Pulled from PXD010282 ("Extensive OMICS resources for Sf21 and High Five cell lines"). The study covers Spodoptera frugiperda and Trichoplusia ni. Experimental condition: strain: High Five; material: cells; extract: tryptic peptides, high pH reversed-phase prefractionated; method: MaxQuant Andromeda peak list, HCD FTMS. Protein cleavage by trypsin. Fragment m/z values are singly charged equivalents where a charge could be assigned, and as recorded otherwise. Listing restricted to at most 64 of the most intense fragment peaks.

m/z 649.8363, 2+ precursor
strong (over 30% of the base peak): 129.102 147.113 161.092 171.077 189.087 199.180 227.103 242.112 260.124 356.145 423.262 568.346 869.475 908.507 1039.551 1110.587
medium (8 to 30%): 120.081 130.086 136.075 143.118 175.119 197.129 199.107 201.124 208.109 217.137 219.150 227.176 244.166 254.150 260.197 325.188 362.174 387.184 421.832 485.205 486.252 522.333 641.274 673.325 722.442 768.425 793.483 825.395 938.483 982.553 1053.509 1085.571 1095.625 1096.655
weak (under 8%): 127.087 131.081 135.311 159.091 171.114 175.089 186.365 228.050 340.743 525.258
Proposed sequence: TSAMDATVVYLK
How sure: 99%
Could also be: nothing close
Formula: C57H95N13O19S
Error: -0.6 ppm
Intensity explained: 49%
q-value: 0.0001
From protein: Uncharacterized protein LOC113499841 isoform X1 (LOC113499841, A0A7E5W6S0)
Protein positions: 625-636
Protein's organism: Trichoplusia ni
Precursor neutral mass: 1297.658 Da
Order not fixed by the main ion series: T1-S2, T7-V8
Explained peaks: 908.507 is y8, 1039.551 is y9, 242.112 is b3-H2O, 171.077 is b2-H2O, 1110.587 is y10, 161.092 is a2, 129.102 is y1-H2O, 189.087 is b2, 423.262 is y3, 147.113 is y1, 260.124 is b3, 793.483 is y7, 136.075 is Y immonium, 387.184 is int(DATV), 722.442 is y6, 260.197 is y2, 522.333 is y4, 130.086 is y1-NH3, 201.124 is int(TV)